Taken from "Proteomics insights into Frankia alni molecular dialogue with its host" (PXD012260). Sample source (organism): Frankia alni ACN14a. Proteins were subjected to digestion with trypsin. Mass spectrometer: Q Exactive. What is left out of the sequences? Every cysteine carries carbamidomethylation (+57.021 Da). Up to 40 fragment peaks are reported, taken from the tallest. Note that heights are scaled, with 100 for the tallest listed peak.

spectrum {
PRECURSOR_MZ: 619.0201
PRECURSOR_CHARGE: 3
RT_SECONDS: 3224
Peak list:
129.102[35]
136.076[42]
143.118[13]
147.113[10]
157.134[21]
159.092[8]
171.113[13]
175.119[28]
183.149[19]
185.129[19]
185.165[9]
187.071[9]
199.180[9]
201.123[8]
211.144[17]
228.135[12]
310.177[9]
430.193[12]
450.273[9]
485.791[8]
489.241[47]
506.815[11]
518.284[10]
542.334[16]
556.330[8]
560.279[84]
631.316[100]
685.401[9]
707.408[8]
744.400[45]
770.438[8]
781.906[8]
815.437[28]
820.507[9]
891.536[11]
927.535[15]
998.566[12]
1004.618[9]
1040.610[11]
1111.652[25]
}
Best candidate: LPLGFKDVGLALAAGQER
Estimated confidence: fairly confident, 90%
Modified residues: none; Calculated mass: 1854.0363 Da; Matched intensity: 63%; Cleavages seen: 8 of 17; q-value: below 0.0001; Protein: Dehydrogenase (FRAAL1509, Q0RQK9); Position in protein: 232-249; Organism: Frankia alni; Order not fixed by the main ion series: L1-P2, L3-G9, G15-E17
Peaks accounted for: {"y(1)": 175.119, "y(4)": 489.241, "y(5)": 560.279, "y(6)": 631.316, "y(7)": 744.400, "y(8)": 815.437, "b(2)": 211.144, "b(9)": 927.535, "b(10)": 1040.610, "b(11)": 1111.652, "b(11)^2": 556.330, "a(2)": 183.149, "internal LG-CO": 143.118, "internal LA-CO": 157.134, "internal LG": 171.113, "internal LA": 185.129}